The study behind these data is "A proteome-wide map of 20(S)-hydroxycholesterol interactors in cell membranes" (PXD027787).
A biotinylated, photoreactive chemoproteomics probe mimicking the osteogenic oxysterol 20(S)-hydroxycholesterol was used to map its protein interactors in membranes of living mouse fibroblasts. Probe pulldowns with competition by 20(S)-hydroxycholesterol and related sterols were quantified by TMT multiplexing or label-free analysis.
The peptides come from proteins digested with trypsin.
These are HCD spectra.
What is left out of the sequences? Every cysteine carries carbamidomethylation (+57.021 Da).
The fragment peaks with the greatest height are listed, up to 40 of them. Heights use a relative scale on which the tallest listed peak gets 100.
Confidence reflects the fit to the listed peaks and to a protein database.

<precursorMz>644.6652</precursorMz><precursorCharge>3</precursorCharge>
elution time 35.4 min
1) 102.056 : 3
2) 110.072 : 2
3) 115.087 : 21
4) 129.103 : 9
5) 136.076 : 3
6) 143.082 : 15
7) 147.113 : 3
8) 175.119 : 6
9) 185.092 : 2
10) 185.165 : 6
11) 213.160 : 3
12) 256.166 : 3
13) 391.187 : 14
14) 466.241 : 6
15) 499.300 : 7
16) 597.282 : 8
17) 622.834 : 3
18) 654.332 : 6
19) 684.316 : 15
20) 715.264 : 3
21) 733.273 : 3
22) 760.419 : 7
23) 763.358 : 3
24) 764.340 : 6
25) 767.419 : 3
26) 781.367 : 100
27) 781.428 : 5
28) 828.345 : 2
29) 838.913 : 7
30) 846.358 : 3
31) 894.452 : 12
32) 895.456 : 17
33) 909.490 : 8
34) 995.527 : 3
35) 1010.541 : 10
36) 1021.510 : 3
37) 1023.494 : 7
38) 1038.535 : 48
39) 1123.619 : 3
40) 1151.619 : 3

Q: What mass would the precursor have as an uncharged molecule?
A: The neutral mass is 1930.974 Da, from (m/z − 1.00728) × 3.

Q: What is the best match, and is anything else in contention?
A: (+43.01)-VLSRPNAQELPSMYQR
Est. probability: 85%

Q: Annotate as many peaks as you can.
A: 102.056 immonium E, 115.087 a1, 136.076 immonium Y, 143.082 b1, 175.119 y1, 185.092 int. PS, 256.166 b2, 391.187 y6^2+, 466.241 y3, 499.300 b4, 597.282 y4, 684.316 y5, 763.358 y6-H2O, 764.340 y6-NH3, 781.367 y6, 781.428 b7, 838.913 y14^2+, 894.452 y7, 895.456 y15^2+, 909.490 b8, 1010.541 a9, 1021.510 b9-NH3, 1023.494 y8, 1038.535 b9, 1123.619 a10, 1151.619 b10